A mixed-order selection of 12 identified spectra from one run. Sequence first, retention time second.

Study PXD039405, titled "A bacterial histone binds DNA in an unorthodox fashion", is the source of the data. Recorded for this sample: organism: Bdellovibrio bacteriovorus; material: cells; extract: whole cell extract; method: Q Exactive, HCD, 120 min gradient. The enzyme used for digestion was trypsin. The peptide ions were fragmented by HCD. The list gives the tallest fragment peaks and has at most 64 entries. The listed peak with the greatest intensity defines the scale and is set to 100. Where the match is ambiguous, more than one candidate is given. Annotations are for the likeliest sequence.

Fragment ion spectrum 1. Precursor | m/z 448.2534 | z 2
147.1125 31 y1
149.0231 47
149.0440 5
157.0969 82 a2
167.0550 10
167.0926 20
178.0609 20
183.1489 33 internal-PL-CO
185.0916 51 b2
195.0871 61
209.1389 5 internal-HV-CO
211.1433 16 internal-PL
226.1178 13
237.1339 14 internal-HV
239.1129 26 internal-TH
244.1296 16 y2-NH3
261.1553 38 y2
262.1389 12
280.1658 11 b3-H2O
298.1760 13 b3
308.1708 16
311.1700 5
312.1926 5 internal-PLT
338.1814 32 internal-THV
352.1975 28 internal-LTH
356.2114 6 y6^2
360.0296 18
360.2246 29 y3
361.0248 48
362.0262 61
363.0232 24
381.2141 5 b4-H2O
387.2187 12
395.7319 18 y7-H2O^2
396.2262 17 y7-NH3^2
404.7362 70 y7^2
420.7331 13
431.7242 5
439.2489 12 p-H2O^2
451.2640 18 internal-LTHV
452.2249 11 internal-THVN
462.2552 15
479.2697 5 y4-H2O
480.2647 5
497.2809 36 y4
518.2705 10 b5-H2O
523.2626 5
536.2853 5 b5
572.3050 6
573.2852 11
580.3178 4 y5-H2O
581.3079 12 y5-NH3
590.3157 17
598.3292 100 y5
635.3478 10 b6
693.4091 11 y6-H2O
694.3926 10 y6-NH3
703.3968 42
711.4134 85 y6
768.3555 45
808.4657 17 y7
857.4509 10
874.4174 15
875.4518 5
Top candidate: SPLTHVNK (confident, 99%)
Looks chimeric with: GHIQSLDK (2+), giving b2 = 195.0871, y2 = 262.1389, b3 = 308.1708, y4 = 462.2552, b5 = 523.2626, y5 = 590.3157, y6 = 703.3968
tR = 34.8 min

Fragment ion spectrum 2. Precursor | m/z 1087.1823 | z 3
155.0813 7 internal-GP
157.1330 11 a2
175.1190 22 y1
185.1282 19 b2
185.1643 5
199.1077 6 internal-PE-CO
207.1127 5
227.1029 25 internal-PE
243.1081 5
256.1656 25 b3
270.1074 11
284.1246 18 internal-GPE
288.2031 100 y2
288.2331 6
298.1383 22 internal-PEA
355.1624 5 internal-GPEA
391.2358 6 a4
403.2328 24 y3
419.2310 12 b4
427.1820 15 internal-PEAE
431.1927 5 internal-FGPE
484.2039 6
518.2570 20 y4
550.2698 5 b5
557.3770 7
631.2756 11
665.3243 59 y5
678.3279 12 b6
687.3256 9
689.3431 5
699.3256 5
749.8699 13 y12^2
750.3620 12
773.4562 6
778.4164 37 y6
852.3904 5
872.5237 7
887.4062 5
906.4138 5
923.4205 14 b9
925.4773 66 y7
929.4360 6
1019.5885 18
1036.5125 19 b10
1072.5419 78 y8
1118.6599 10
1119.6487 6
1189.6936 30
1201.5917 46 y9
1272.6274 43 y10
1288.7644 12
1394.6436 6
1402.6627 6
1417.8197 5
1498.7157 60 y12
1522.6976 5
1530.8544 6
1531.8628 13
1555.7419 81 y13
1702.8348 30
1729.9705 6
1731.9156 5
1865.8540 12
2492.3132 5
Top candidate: AIAYMQSTGIADTAYFGPEAEFFIFDDIR (confident, 99%)
Looks chimeric with: VIETAQNQVAVFVTDLLVGR (2+), giving y5 = 557.3770, y7 = 773.4562, y8 = 872.5237, y9 = 1019.5885, y10 = 1118.6599, y11 = 1189.6936, y12 = 1288.7644, y14 = 1530.8544, y16 = 1729.9705
tR = 144.0 min

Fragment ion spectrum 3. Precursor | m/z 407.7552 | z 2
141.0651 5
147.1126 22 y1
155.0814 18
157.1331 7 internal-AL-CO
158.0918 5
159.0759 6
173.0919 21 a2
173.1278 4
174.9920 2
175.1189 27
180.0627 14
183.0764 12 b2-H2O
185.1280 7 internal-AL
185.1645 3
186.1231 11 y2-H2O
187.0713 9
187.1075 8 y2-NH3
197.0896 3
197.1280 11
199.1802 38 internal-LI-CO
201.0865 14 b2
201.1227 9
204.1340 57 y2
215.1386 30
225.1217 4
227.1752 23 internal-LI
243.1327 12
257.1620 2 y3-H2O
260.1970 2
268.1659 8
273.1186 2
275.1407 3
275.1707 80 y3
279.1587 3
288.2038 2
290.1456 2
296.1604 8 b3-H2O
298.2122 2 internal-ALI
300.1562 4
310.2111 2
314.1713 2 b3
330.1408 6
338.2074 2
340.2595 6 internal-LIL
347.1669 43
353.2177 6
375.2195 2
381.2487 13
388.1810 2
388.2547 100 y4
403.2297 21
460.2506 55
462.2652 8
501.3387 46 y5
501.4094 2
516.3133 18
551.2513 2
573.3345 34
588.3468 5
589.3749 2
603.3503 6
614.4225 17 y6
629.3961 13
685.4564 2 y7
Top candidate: EALILAGK (confident, 99%)
tR = 70.8 min

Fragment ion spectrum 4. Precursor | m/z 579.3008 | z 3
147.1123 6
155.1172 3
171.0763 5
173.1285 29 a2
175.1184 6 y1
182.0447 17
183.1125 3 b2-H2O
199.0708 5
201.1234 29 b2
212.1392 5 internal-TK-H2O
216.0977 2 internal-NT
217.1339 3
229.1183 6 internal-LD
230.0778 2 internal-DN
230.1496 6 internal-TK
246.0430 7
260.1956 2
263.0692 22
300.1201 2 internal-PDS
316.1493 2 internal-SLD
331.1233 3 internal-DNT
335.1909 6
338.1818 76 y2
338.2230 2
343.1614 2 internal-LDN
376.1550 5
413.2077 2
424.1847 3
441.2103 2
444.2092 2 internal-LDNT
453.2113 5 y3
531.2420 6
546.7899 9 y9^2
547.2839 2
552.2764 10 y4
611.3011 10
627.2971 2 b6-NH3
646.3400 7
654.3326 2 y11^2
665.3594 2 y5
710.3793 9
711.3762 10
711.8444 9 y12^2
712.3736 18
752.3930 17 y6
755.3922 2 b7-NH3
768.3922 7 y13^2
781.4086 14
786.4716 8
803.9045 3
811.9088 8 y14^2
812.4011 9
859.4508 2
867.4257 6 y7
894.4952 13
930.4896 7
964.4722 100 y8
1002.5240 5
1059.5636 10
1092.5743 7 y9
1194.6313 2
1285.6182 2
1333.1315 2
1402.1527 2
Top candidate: LSLDNTKPDSIVDYR (confident, 99%)
Looks chimeric with: DM(+15.99)IAVFETSK (2+), giving y1 = 147.1123, b2 = 263.0692, y3 = 335.1909, b3 = 376.1550, y5 = 611.3011, y7 = 781.4086, y8 = 894.4952
tR = 90.3 min

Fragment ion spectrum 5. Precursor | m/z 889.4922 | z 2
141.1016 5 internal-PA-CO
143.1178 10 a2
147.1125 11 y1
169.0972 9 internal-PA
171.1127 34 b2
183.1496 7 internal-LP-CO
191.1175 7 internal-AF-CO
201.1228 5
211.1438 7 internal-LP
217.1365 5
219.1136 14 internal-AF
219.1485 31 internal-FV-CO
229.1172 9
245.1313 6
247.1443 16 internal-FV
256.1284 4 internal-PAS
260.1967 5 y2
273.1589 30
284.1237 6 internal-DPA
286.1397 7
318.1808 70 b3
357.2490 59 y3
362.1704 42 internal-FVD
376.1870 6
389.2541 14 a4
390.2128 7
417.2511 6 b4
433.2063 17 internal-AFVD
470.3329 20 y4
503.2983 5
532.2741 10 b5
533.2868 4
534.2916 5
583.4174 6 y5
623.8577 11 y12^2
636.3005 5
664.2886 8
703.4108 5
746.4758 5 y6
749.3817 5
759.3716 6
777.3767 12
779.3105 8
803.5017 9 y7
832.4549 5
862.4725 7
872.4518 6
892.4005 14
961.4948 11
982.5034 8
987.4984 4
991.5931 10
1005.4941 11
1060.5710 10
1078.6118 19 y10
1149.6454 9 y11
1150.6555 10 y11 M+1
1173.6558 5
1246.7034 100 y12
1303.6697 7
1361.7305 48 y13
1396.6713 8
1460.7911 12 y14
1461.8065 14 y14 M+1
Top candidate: VAFVDPASTSGYLLPLK (confident, 99%)
tR = 129.1 min

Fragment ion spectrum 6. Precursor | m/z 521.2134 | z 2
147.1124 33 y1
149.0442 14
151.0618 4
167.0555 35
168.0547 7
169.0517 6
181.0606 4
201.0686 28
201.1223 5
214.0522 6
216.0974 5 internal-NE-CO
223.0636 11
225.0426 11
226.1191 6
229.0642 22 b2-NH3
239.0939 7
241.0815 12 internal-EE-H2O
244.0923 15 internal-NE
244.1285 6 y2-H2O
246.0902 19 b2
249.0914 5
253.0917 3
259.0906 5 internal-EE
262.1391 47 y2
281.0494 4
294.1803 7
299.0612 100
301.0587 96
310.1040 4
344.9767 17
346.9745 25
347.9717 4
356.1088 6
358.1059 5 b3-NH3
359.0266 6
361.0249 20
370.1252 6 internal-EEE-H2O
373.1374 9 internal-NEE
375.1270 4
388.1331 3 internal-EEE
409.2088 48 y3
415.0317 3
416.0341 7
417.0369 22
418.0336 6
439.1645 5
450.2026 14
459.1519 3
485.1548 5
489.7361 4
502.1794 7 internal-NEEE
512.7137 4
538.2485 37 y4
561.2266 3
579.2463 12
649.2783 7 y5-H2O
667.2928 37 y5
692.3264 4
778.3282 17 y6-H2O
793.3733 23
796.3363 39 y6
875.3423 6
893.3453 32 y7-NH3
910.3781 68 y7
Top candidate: MNEEEFDK (confident, 99%)
tR = 52.1 min

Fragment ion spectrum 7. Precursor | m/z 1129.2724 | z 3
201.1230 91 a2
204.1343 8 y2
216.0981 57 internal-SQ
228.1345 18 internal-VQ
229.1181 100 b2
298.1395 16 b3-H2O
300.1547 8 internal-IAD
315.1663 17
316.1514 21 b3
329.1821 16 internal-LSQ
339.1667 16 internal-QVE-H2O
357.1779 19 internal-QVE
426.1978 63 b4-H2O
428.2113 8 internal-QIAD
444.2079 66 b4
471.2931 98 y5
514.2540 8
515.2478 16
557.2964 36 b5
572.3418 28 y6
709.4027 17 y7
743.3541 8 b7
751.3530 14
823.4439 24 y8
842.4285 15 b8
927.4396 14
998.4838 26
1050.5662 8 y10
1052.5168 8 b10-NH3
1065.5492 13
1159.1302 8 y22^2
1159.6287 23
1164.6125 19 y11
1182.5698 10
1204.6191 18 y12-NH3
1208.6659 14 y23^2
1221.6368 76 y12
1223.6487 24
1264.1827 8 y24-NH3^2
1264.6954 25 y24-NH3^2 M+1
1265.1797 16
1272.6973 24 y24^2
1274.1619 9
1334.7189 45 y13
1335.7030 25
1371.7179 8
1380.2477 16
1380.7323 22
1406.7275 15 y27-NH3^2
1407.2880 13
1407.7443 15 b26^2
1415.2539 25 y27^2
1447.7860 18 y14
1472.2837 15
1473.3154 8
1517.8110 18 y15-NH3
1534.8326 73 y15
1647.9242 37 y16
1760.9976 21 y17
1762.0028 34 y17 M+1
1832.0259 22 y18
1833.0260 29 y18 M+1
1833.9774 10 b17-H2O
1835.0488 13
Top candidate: DLSQIADVQVEENLALISLIGNNINHTPGLGK (confident, 99%)
tR = 145.0 min

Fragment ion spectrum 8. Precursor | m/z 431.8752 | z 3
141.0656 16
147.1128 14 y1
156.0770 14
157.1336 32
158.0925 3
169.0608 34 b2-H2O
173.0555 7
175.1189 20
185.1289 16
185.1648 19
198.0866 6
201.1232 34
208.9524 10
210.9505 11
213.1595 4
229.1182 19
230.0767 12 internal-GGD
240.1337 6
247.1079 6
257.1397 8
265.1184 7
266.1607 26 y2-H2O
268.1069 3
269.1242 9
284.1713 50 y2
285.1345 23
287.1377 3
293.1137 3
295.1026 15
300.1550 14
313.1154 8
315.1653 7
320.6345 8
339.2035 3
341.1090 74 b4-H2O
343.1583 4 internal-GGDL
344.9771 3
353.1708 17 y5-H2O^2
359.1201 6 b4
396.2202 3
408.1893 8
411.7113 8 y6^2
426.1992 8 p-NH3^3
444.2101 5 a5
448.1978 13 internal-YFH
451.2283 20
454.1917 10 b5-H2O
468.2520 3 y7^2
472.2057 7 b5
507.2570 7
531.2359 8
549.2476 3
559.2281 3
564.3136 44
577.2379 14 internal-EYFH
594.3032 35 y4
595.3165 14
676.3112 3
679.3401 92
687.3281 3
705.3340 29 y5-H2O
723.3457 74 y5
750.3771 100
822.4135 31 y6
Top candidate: EGGDLVEYFHK (confident, 99%)
Looks chimeric with: IADLFER (2+), giving y1 = 175.1189, b2 = 185.1289, b3 = 300.1550, y3 = 451.2283, y4 = 564.3136, y5 = 679.3401, y6 = 750.3771
tR = 86.9 min

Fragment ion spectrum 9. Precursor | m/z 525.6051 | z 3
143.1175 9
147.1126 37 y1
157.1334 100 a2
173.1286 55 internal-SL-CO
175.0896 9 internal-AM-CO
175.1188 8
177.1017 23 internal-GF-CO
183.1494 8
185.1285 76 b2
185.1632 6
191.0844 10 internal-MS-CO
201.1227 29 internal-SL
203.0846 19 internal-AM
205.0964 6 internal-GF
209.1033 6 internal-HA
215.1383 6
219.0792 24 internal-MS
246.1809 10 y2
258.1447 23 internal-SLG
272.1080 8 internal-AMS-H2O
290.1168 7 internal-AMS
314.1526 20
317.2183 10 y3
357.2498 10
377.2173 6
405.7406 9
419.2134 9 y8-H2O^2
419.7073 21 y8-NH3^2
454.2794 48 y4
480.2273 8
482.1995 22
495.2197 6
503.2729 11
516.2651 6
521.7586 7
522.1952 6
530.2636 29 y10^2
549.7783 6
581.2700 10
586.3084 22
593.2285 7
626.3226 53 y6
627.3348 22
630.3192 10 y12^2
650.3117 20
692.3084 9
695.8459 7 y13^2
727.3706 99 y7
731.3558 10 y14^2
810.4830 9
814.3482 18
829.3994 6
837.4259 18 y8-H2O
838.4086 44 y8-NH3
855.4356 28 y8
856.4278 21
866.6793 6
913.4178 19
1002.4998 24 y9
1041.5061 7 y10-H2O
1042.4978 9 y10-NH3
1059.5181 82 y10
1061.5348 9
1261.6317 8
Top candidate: LAMSLGFQTGDHAVK (confident, 99%)
tR = 85.4 min

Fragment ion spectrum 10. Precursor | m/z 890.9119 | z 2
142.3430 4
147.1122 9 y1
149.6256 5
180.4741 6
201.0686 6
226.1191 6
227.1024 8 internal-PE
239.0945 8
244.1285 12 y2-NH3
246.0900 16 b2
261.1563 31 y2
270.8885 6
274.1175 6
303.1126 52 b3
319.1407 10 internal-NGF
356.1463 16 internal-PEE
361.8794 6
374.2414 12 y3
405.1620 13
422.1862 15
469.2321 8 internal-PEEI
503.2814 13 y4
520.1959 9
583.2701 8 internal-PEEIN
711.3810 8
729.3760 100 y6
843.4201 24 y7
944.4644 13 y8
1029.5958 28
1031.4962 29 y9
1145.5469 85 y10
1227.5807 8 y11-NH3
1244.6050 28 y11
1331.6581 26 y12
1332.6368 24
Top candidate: MNGFSVNSTNPEEINK (confident, 99%)
tR = 84.0 min

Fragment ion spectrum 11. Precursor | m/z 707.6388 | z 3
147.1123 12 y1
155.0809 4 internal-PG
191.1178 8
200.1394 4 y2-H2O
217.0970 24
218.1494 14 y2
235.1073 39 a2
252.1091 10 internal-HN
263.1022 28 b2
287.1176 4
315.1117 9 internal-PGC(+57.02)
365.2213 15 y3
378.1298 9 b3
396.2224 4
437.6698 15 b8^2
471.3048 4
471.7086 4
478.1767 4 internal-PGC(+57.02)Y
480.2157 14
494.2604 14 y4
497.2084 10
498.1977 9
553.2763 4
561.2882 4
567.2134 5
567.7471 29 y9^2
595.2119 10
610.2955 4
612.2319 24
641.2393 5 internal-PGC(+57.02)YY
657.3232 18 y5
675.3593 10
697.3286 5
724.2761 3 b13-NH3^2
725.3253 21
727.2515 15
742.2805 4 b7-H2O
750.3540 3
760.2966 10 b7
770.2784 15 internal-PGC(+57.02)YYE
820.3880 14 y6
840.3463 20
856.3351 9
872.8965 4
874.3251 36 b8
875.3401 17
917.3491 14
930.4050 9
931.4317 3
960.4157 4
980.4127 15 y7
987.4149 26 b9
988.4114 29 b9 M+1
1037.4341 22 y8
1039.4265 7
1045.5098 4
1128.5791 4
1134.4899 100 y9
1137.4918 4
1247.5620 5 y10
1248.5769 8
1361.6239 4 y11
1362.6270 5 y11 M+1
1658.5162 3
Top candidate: FDDGSTHNIPGC(+57.02)YYEFAK (probable, 85%) or FDDGSTHNLPGC(+57.02)YYEFAK (unlikely, 10%)
These differ only by I and L, which have the same mass.
tR = 98.7 min

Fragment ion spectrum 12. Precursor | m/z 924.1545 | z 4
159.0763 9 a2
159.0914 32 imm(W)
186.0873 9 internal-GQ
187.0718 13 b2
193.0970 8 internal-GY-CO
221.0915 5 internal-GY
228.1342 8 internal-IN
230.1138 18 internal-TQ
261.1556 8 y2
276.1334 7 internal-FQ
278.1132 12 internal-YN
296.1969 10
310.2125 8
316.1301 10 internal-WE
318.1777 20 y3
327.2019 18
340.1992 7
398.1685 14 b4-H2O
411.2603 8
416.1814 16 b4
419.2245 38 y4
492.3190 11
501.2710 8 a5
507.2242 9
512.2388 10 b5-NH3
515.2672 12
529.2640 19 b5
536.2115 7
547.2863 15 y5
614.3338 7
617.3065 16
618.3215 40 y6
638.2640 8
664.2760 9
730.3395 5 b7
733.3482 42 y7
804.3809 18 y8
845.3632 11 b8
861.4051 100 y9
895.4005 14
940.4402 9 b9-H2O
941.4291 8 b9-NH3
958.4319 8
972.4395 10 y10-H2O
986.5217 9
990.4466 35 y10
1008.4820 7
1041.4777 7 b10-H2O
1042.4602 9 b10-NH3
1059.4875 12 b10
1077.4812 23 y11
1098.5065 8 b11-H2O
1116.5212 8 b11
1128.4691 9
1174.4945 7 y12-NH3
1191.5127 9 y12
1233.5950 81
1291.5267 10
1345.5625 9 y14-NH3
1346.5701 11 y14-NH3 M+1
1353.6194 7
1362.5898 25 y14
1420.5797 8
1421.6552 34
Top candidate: GETQINSDLTGYGQWEYNFQGNNSEGADAQTGNK (confident, 99%)
tR = 122.2 min